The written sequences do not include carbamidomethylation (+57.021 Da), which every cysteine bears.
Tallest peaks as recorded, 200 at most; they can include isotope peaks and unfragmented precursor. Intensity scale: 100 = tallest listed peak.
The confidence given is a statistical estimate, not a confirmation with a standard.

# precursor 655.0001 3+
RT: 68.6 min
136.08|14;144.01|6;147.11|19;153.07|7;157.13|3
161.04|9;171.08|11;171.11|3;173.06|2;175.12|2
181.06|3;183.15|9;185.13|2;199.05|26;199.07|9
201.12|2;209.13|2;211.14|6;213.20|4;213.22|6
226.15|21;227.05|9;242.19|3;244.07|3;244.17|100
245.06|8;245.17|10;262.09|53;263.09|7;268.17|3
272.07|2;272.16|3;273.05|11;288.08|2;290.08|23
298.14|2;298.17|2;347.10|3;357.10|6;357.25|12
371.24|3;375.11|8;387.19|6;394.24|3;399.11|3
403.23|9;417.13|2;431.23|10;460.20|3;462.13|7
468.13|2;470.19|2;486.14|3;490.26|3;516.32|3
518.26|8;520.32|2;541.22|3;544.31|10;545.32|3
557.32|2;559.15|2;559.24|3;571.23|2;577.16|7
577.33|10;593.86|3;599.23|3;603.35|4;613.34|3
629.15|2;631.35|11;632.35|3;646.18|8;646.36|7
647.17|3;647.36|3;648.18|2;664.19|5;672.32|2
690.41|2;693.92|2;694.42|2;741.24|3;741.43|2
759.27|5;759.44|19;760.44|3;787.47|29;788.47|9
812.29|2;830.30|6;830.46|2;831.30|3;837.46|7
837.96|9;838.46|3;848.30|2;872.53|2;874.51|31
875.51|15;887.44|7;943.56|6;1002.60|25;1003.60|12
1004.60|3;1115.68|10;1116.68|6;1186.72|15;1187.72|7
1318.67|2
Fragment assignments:
m/z 136.08: imm(Y)
m/z 147.11: y1
m/z 157.13: int. IA-CO
m/z 171.11: int. IG
m/z 173.06: int. GD
m/z 183.15: int. PI-CO
m/z 185.13: int. IA
m/z 201.12: int. SI
m/z 211.14: int. PI
m/z 226.15: y2-H2O
m/z 242.19: int. IK
m/z 244.17: y2
m/z 245.17: y2 M+1
m/z 262.09: a2
m/z 263.09: a2 M+1
m/z 268.17: int. PIG
m/z 272.07: b2-H2O
m/z 272.16: int. SIA
m/z 288.08: int. GDD
m/z 290.08: b2
m/z 298.17: int. SPI
m/z 347.10: b3
m/z 357.25: y3
m/z 375.11: int. GDDS
m/z 387.19: int. DSIA
m/z 394.24: y7++
m/z 417.13: int. EGDD
m/z 431.23: int. PIGY
m/z 462.13: b4
m/z 520.32: y4
m/z 544.31: int. PIGYL
m/z 545.32: int. PIGYL M+1
m/z 559.15: b5-H2O
m/z 577.16: b5
m/z 577.33: y5
m/z 593.86: y11++
m/z 646.18: b6-H2O
m/z 647.17: b6-H2O M+1
m/z 648.18: b6-H2O M+2
m/z 664.19: b6
m/z 690.41: y6
m/z 693.92: y13++
m/z 694.42: y13++ M+1
m/z 759.27: b7-H2O
m/z 787.47: y7
m/z 788.47: y7 M+1
m/z 830.30: b8-H2O
m/z 837.46: y16++
m/z 837.96: y16++ M+1
m/z 838.46: y16++ M+2
m/z 848.30: b8
m/z 874.51: y8
m/z 875.51: y8 M+1
m/z 1002.60: y9
m/z 1003.60: y9 M+1
m/z 1004.60: y9 M+2
m/z 1115.68: y10
m/z 1116.68: y10 M+1
m/z 1186.72: y11
m/z 1187.72: y11 M+1
Candidate peptides:
- CEGDDSIAIKSPIGYLPK, probability 0.99
Elemental formula: C86H139N21O29S
Bonds covered: 16 of 17
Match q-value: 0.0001
Species: Dreissena polymorpha

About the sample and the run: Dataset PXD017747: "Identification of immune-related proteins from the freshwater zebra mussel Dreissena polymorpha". Source organism: Dreissena polymorpha. Digestion enzyme: trypsin. The mass spectrometer was Q Exactive HF.